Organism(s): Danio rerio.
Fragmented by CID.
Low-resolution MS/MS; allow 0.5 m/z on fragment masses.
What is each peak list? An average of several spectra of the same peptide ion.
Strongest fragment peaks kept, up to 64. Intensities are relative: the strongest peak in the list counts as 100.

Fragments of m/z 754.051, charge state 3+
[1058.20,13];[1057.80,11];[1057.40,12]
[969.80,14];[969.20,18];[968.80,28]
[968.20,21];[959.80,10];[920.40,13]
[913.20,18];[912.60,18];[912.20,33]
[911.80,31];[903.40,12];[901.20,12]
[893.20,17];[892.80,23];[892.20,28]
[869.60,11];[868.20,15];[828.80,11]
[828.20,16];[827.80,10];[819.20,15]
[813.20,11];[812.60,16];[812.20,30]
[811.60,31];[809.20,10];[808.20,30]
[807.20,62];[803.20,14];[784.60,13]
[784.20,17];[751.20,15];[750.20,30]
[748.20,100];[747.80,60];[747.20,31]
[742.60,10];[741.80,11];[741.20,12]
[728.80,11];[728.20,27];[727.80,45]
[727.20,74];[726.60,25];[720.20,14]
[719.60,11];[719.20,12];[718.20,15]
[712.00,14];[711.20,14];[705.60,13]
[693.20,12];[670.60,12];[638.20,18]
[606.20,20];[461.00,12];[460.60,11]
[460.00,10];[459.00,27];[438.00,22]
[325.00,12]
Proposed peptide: GAPVISLGQC[Carbamidomethyl]QTQIGGSFPQSK
Confidence: 0.99
Alternative assignments: n/a
Modified residues: carbamidomethylation on C10 | Formula: C97H158N28O32S | Explained intensity: 45% | Stretches of unproven order: G1-V4, G8-Q13, P19-K22
Peak assignments: 325.00 [b4], 459.00 [y4], 460.00 [y4+i], 460.60 [y9²⁺], 606.20 [y5], 638.20 [b7], 670.60 [b13²⁺], 693.20 [y6], 727.20 [b14²⁺], 748.20 [parent-H2O³⁺], 750.20 [y7], 751.20 [y7+i], 784.20 [b16²⁺], 807.20 [y8], 808.20 [y8+i], 811.60 [y15²⁺], 827.80 [b17²⁺], 868.20 [y16²⁺], 901.20 [b18²⁺], 912.20 [y17²⁺], 920.40 [y9], 968.80 [y18²⁺], 1057.40 [b21²⁺ or y20-H2O²⁺]